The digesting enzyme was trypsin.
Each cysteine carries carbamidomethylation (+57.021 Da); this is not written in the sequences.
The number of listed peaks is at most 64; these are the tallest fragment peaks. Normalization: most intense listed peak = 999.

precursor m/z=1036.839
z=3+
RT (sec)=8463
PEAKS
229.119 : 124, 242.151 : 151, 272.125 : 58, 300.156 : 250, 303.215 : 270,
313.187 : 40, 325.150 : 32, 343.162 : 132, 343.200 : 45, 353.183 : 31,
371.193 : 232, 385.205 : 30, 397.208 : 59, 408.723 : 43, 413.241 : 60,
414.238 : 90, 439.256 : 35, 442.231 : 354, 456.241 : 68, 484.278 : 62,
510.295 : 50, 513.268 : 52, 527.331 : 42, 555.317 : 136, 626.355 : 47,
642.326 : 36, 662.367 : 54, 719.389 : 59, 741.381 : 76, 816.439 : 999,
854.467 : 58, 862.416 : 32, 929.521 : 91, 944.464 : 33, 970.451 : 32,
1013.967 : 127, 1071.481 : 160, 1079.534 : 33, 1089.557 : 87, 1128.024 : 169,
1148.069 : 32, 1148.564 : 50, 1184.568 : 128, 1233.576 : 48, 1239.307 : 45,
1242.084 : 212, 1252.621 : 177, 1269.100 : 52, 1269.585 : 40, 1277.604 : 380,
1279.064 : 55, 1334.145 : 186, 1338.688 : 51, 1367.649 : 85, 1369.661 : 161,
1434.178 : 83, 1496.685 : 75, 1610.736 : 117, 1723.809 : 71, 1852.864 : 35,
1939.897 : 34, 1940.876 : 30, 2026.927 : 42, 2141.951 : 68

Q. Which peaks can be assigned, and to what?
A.
y2 +KR: 303.22
y5 +PFD: 662.37
y6 +G: 719.39
y7 +P: 816.44
y7^2: 408.72
y8 +I: 929.52
y9 +C: 1089.56
y10 +Y: 1252.62
y11 +D: 1367.65
y12 +E: 1496.69
y13 +N: 1610.74
y14 +L: 1723.81
y14^2: 862.42
y15 +E: 1852.86
y16 +S: 1939.90
y16^2: 970.45
y17 +S: 2026.93
y17^2: 1013.97
y18 +D: 2141.95
y18^2: 1071.48
y19^2 +I: 1128.02
y20^2 +L: 1184.57
y21^2 +D: 1242.08
y22^2 +A: 1277.60
y23^2 +I: 1334.15
y24^2 +A: 1369.66
y25^2 +E: 1434.18
b3 +AAV: 242.15
b4 +E: 371.19
b5 +A: 442.23
b6 +I: 555.32
b7 +A: 626.36
b8 +D: 741.38
b9 +L: 854.47
y21-NH3^2: 1233.58
b4-H2O: 353.18
a4: 343.20
a5: 414.24
internal VE: 229.12
internal AVE: 300.16
internal VEAI: 413.24
internal PGPFDK: 642.33

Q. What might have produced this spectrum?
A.
1. AAVEAIADLIDSSELNEDYCIPGPFDKR | strong

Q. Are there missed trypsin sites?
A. The peptide has 1, after K27.

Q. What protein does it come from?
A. NADP-dependent malic enzyme (maeB, A0A380ELF0), residues 362 to 389 (not unique: other genes encoding it, 5).

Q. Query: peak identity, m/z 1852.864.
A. m/z 1852.864 is due to y15, that is, the last 15 residues (ELNEDYCIPGPFDKR), charge 1+.

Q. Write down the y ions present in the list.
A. y2, y5, y6, y7, y8, y9, y10, y11, y12, y13, y14, y15, y16, y17, y18, y19, y20, y21, y22, y23, y24 and y25.